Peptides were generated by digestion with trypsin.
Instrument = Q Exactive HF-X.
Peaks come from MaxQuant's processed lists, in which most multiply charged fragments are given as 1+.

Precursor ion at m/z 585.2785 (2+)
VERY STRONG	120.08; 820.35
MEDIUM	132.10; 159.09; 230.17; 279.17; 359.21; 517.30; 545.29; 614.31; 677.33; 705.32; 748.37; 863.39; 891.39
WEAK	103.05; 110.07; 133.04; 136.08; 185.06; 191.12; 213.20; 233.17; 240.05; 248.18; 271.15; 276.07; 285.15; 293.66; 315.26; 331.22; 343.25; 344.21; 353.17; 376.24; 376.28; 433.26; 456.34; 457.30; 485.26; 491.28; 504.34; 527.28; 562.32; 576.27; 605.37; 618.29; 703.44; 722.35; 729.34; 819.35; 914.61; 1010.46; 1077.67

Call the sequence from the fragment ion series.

Since the precursor at m/z 585.2785 has charge 2+, its neutral mass is 1168.542 Da.

We read the b series from the N-terminus, starting from a proton (1.007):
b1 359.21: +358.20 = E with the terminal +229.16
b2 545.29: +186.08 = W
b3 705.32: +160.03 = C(+57.02)
b4 820.35: +115.03 = D
b5 891.39: +71.04 = A
Interval from the last b ion to the full peptide (MH+ less H2O): 260.15 = a gap (could be F + L/I, in either order)

Reading, N- to C-terminus: (+229.16)-EWC(+57.02)DA<gap 260.15> (unresolved stretches are given as masses).

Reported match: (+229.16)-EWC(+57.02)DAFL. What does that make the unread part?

FL weighs 260.152, for the gap of 260.15.
Whole peptide: calculated 1168.543 Da, measured 1168.542.

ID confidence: 98%
Explained peaks:
mz,ion
120.08,immonium F
132.10,y1
133.04,immonium C(cam)
159.09,immonium W
230.17,cleaved tag
276.07,int C(+57.02)D
279.17,y2
331.22,a1
359.21,b1
517.30,a2
527.28,b2-H2O
545.29,b2
677.33,a3
705.32,b3
820.35,b4
863.39,a5
891.39,b5